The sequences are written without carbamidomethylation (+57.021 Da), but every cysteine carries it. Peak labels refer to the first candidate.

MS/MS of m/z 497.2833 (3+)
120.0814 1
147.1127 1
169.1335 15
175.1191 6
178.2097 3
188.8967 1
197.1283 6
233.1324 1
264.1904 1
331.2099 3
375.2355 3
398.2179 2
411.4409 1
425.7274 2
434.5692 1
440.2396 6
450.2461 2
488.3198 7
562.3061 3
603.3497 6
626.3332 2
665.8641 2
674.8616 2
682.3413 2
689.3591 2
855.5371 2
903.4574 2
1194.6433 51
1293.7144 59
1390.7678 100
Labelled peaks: nothing assigned
Peptide candidates: none found

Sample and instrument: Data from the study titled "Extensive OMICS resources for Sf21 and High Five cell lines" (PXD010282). The study covers Spodoptera frugiperda and Trichoplusia ni. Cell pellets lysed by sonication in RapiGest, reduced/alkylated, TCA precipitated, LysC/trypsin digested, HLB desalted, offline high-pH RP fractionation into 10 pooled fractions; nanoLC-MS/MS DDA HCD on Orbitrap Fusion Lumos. Sample conditions: strain: High Five; material: cells; extract: tryptic peptides, high pH reversed-phase prefractionated; method: MaxQuant Andromeda peak list, HCD FTMS. The peptides come from proteins digested with trypsin. Where isotope peaks gave a fragment's charge, it was converted to its singly charged m/z.